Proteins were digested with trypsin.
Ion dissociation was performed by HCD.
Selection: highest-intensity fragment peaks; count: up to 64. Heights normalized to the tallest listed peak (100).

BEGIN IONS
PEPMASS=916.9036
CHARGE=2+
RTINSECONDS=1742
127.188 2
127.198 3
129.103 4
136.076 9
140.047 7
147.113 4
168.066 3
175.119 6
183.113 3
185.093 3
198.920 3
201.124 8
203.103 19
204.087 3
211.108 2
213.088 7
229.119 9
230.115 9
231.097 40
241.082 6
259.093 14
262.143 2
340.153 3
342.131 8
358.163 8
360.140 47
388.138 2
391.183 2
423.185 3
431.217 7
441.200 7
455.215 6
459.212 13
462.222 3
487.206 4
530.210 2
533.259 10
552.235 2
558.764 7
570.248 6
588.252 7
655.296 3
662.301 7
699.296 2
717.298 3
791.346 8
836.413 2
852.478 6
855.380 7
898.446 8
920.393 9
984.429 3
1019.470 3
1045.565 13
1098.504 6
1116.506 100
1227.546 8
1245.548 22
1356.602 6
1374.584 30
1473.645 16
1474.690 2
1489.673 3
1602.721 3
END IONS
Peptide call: TEEVEEPVEEEAAEDK (confident)
Calculated mass: 1831.7847 Da
Precursor error: +4.3 ppm
Matched intensity: 82%
Backbone bonds with an ion: 14 of 15
Assignments:
- y_1-H2O, 129.10
- y_1, 147.11
- int. EV-CO, 201.12
- a_2, 203.10
- int. EV-H2O, 211.11
- b_2-H2O, 213.09
- int. EV, 229.12
- b_2, 231.10
- int. EE-H2O, 241.08
- int. EE, 259.09
- y_2, 262.14
- int. EEV-H2O, 340.15
- b_3-H2O, 342.13
- int. EEV, 358.16
- b_3, 360.14
- int. EEE, 388.14
- y_3, 391.18
- a_4, 431.22
- b_4-H2O, 441.20
- int. VEEP, 455.22
- b_4, 459.21
- y_4, 462.22
- int. EEVE, 487.21
- y_5, 533.26
- y_10++, 558.76
- b_5-H2O, 570.25
- b_5, 588.25
- int. PVEEEA, 655.30
- y_6, 662.30
- b_6-H2O, 699.30
- b_6, 717.30
- y_7, 791.35
- y_8, 920.39
- y_9, 1019.47
- y_10-H2O, 1098.50
- y_10, 1116.51
- y_11-H2O, 1227.55
- y_11, 1245.55
- y_12-H2O, 1356.60
- y_12, 1374.58
- y_13, 1473.65
- y_14, 1602.72